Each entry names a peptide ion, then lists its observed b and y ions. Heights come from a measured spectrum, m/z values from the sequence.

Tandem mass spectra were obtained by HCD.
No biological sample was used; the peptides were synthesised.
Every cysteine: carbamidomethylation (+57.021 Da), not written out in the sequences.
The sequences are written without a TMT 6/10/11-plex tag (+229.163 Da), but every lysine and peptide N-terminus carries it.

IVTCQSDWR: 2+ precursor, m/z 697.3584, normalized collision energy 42
175.119[490] = y1
343.254[380] = b1
361.198[999] = y2
442.323[220] = b2
543.370[150] = b3
563.257[20] = y4
691.316[20] = y5
703.401[50] = b4
831.460[30] = b5
851.346[30] = y6
918.492[20] = b6
952.394[50] = y7
1033.519[90] = b7
1051.463[80] = y8

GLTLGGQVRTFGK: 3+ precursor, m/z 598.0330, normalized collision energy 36
287.192[296] = b1
290.686[37] = y3^2
376.276[703] = y1
400.276[407] = b2
419.261[74] = y5^2
433.297[962] = y2
468.795[111] = y6^2
501.323[481] = b3
556.343[629] = b9^2
580.366[777] = y3
589.846[444] = y9^2
606.867[111] = b10^2
614.407[592] = b4
646.388[407] = y10^2
671.429[444] = b5
680.401[111] = b11^2
681.413[999] = y4
696.912[814] = y11^2
708.912[111] = b12^2
728.450[370] = b6
753.454[407] = y12^2
856.509[925] = b7
955.577[185] = b8
1121.663[74] = y8
1178.684[185] = y9

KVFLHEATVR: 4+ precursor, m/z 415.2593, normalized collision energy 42
175.119[340] = y1
274.187[70] = y2
294.218[310] = b1^2
343.752[609] = b2^2
356.690[40] = y6^2
375.235[130] = y3
417.286[999] = b3^2
446.272[290] = y4
473.828[270] = b4^2
542.358[30] = b5^2
575.315[250] = y5
587.428[50] = b1
686.497[40] = b2
712.374[40] = y6
833.565[30] = b3
946.649[20] = b4

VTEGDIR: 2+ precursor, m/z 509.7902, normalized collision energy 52
175.119[889] = y1
288.203[999] = y2
329.239[180] = b1
430.286[80] = b2
460.251[20] = y4
559.329[60] = b3
616.350[40] = b4
731.377[60] = b5